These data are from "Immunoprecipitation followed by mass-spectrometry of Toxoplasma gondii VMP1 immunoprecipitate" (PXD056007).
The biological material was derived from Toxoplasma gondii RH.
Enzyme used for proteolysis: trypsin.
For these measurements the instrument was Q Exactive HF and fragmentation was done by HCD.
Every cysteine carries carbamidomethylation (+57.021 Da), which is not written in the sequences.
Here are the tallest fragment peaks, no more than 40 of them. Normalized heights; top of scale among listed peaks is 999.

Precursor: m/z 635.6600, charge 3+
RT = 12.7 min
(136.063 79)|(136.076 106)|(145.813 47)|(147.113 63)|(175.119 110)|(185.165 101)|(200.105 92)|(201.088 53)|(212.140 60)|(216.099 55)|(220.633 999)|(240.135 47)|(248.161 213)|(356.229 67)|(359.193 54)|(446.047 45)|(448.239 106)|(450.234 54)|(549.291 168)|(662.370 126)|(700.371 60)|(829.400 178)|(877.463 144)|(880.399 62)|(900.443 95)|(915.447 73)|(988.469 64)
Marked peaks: 147.113 (y1 +K) | 248.161 (y2 +T) | 448.239 (y4 +AE) | 549.291 (y5 +T) | 662.370 (y6 +L) | 877.463 (y8 +NT) | 356.229 (b3 +KVQ) | 700.371 (b7) | 829.400 (b8 +E) | 900.443 (b9 +A) | 359.193 (y3-H2O)
Top hit: KVQAESGEAQNTLTAETK
Confidence: 99%
Modifications: none
Calculated mass: 1903.9487 Da
Bond coverage: 10 of 17
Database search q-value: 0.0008
Organism: Toxoplasma gondii
Measured neutral mass: 1903.958 Da
Order not fixed by the main ion series: K1-Q3, A4-G7, N11-T12, A15-E16